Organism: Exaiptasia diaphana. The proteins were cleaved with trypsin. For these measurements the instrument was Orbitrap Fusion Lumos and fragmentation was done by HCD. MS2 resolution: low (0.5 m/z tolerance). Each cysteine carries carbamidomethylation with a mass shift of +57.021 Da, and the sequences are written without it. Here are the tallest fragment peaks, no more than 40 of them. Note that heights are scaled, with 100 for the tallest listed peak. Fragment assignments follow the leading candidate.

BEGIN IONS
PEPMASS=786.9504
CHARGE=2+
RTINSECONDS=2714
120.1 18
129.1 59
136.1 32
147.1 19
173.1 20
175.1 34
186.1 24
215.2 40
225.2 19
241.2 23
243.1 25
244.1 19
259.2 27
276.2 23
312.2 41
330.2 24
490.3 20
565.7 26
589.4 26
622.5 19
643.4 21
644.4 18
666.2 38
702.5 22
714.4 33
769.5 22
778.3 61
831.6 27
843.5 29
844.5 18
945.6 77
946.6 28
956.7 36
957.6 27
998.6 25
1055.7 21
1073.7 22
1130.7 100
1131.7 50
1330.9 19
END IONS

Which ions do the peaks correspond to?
{"y(1)": 175.1, "a(2)": 215.2, "b(2)-H2O": 225.2, "b(2)": 243.1, "y(2)-NH3": 259.2, "y(2)": 276.2, "b(3)-H2O": 312.2, "b(3)": 330.2, "y(4)": 490.3, "y(5)": 589.4, "y(11) 2+": 622.5, "y(12) 2+": 666.2, "y(6)": 702.5, "precursor-H2O 2+": 778.3, "y(7)": 831.6, "a(8)": 843.5, "y(8)": 945.6, "y(8) 13C": 946.6, "y(9)-H2O or a(10)": 1055.7, "y(9)": 1073.7, "y(10)": 1130.7, "y(10) 13C": 1131.7, "y(12)": 1330.9}

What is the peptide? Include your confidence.
1. ELSIGKNEIVTLTR, secure, 99%

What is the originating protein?
Uncharacterized protein (A0A913WTT2), residues 703 to 716; the same sequence is also encoded elsewhere (other genes: 5).